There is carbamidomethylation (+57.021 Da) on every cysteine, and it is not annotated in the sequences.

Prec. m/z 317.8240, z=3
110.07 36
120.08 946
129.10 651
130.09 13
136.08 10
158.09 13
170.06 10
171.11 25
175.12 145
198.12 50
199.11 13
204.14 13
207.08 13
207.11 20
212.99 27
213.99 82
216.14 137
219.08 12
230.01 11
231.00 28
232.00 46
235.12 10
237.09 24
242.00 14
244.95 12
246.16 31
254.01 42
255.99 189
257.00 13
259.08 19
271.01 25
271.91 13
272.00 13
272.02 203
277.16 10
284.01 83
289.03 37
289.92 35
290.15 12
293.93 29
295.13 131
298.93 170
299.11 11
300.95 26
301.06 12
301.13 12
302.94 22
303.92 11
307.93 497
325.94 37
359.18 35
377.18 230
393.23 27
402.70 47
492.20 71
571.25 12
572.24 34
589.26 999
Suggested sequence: FSKPDSDR
How sure: 99%
Also possible: none close
Modifications: none | Formula: C40H62N12O15 | Precursor mass error: +4.6 ppm | Share of listed intensity explained: 52%
Ion assignments: immonium F (120.08) | y1-NH3 (158.09) | y1 (175.12) | int. SK-H2O (198.12) | a2 (207.11) | int. SK (216.14) | y2 (290.15) | y5^2 (295.13) | y6^2 (359.18) | y3 (377.18) | y7^2 (402.70) | y4 (492.20) | y5-H2O (571.25) | y5-NH3 (572.24) | y5 (589.26)

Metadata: In terms of species, the sample is from Homo sapiens. Proteolysis: trypsin. For these spectra the fragmentation method was HCD.